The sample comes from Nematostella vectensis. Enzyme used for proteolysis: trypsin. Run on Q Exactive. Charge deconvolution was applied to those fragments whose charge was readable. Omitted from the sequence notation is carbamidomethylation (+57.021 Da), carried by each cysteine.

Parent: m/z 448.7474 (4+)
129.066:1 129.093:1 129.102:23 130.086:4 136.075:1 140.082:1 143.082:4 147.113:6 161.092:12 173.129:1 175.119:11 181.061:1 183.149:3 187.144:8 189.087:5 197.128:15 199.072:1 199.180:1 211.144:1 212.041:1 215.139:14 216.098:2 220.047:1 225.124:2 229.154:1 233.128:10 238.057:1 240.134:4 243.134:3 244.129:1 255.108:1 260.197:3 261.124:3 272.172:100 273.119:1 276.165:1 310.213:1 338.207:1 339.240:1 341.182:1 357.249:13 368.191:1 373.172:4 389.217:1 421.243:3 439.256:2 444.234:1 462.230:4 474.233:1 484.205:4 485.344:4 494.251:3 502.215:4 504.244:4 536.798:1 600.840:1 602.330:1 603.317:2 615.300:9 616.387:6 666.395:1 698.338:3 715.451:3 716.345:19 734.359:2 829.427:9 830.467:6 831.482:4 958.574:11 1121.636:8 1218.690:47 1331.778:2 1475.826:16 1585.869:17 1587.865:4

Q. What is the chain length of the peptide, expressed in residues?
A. 16 residues long.

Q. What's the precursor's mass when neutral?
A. With 1.00728 as the proton mass, (m/z − 1.00728) × 4 = 1790.960 Da.

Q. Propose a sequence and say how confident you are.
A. {"TSQGSLPYKDVMKPLK": 0.99}

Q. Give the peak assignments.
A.
| m/z | ion |
|---|---|
| 1218.690 | y10+ |
| 129.102 | y1-H2O+ |
| 1585.869 | y14-H2O+ |
| 1475.826 | y13+ |
| 357.249 | y3+ |
| 161.092 | a2+ |
| 958.574 | y8+ |
| 1121.636 | y9+ |
| 147.113 | y1+ |
| 616.387 | y5+ |
| 189.087 | b2+ |
| 130.086 | y1-NH3+ |
| 504.244 | internal PYKD |
| 485.344 | y4+ |
| 715.451 | y6+ |
| 260.197 | y2+ |
| 603.317 | internal PYKDV |
| 1331.778 | y11+ |
| 255.108 | internal SQG-H2O |
| 273.119 | internal SQG |
| 389.217 | internal PYK |
| 339.240 | y3-H2O+ |
| 136.075 | Y immonium |
| 666.395 | y11++ |
| 600.840 | y10-H2O++ |

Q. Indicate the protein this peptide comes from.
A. Uncharacterized protein (NEMVEDRAFT_v1g247592, A7SV43), residues 1249 to 1264 (other genes whose proteins hold it: 1).

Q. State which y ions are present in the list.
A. y1, y2, y3, y4, y5, y6, y8, y9, y10, y11 and y13.

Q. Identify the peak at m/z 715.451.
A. Identity of m/z 715.451: y6+ - the last 6 residues (VMKPLK), charge 1+.

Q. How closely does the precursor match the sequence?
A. m/z (calc) = 448.7473; error = +0.2 ppm.